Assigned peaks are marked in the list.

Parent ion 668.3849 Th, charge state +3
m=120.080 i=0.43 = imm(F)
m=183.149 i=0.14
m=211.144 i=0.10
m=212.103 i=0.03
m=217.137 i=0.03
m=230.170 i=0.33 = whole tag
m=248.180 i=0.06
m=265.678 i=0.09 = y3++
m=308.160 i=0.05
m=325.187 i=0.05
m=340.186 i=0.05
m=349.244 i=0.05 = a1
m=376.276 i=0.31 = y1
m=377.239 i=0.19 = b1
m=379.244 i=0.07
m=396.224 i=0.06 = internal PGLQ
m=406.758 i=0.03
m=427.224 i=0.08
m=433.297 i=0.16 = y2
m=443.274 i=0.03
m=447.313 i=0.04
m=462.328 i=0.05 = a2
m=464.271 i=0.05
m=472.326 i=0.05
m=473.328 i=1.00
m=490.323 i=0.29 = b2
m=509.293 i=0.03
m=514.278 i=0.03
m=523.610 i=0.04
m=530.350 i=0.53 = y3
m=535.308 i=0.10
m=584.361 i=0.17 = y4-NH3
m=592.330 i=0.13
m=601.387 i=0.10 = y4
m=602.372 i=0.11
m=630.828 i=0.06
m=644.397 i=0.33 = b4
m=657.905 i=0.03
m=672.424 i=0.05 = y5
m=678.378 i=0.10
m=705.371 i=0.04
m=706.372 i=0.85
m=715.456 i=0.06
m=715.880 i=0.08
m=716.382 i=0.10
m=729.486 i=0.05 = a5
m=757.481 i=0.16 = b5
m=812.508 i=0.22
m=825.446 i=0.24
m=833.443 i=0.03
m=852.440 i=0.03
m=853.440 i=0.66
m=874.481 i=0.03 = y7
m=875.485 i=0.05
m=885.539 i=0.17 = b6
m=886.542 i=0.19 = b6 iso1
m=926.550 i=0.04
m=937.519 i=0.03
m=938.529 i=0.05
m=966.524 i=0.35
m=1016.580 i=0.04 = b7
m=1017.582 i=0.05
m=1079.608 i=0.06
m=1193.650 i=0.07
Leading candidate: [TMT6plex]-FIPGLQMLSDAAPGK[TMT6plex], 99%
Mods: a TMT 6/10/11-plex tag on the N-terminus and a TMT 6/10/11-plex tag on K15; Elemental formula: C86[13C]8H153N19[15N]2O24S; Calculated monoisotopic mass: 2002.1327 Da; Precursor error: +0.1 ppm; Matched intensity: 41%; Protein: Dimethyladenosine transferase 1, mitochondrial (Tfb1m, Q811P6); Location: 90-104; Measured neutral mass: 2002.133 Da

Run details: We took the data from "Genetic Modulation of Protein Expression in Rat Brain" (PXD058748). Sampled organism(s): Rattus norvegicus. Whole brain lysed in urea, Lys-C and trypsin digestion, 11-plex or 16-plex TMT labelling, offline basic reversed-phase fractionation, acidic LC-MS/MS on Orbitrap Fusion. The sample: material: whole brain. Peptides were produced with trypsin as the protease. The instrument was Orbitrap Fusion, and the fragmentation method was HCD.